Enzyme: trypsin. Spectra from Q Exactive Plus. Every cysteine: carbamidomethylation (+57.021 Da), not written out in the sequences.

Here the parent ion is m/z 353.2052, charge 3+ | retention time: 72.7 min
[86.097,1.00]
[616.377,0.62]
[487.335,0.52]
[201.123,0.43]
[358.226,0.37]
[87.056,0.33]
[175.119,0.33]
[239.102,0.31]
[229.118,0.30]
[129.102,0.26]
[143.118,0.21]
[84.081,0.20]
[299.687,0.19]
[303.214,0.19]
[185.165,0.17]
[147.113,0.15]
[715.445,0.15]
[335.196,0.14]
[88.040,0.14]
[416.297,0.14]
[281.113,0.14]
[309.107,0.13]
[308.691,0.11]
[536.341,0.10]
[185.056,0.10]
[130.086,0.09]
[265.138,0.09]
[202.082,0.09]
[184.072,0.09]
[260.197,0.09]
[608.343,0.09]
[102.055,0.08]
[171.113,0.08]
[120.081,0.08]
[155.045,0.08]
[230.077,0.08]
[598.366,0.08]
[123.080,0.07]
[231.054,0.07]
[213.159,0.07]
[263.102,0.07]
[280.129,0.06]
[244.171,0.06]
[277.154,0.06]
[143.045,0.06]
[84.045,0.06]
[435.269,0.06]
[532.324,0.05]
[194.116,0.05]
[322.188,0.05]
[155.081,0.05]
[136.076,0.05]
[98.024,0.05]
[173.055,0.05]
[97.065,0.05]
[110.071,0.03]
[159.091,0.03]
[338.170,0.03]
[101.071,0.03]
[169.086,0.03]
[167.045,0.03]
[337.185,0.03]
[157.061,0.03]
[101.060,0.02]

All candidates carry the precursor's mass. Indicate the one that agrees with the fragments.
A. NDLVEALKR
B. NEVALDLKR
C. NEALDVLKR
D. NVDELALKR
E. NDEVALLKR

A, which is NDLVEALKR. Matched b and y fragment ions: 10 for A, 5 for B, 3 for C, 5 for D and 4 for E.

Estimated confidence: confident
Fragment annotation:
mz,ion
84.045,E-H2O immonium
84.081,K-NH3 immonium
86.097,L/I immonium
87.056,a1
88.040,D immonium
102.055,E immonium
175.119,y1
185.165,internal-LV-CO
201.123,internal-DL-CO
202.082,a2
213.159,internal-LV
229.118,internal-DL
230.077,b2
244.171,y4(2+)
299.687,y5-H2O(2+)
303.214,y2
308.691,y5(2+)
358.226,y6(2+)
416.297,y3
487.335,y4
598.366,y5-H2O
616.377,y5
715.445,y6